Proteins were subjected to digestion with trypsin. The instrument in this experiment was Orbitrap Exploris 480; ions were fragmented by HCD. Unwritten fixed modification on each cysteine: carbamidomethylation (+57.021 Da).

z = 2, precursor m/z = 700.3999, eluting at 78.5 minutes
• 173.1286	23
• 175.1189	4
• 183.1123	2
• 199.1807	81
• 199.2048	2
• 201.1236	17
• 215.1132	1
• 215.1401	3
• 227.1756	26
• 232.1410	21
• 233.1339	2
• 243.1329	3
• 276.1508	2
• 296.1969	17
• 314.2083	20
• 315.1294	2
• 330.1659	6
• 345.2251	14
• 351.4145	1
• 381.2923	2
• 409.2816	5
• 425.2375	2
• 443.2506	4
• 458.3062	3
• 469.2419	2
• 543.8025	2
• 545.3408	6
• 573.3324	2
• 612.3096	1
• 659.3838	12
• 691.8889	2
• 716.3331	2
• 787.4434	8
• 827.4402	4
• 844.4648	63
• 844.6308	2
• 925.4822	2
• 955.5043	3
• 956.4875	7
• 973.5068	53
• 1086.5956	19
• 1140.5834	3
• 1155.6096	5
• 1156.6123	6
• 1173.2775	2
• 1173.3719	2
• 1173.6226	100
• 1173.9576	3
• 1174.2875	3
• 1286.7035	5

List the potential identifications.
IISLEGQNSIIGR
Assignment confidence: very strong

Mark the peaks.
{"1173.62": "y11", "199.18": "a2", "844.46": "y8", "973.51": "y9", "227.18": "b2", "173.13": "internal IS-28", "232.14": "y2", "314.21": "b3", "1086.60": "y10", "296.20": "b3-18", "201.12": "internal IS", "345.23": "y3", "659.38": "y6", "787.44": "y7", "956.49": "y9-17", "330.17": "internal SLE", "545.34": "y5", "1156.61": "y11-18+i", "1155.61": "y11-18", "409.28": "b4-18", "1286.70": "y12", "443.25": "internal ISLE", "827.44": "y8-17", "175.12": "y1", "955.50": "y9-18", "458.31": "y4", "215.14": "internal LE-28", "243.13": "internal LE", "691.89": "precursor-17(2+)", "183.11": "internal IS-18", "315.13": "internal EGQ", "543.80": "y10(2+)", "215.11": "y2-17"}

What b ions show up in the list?
b2 and b3.

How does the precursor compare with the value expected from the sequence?
+1.5 ppm, based on a calculated m/z of 700.3988.

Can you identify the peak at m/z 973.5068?
You are looking at y9 at m/z 973.5068, which corresponds to the last 9 residues (EGQNSIIGR), charge 1+.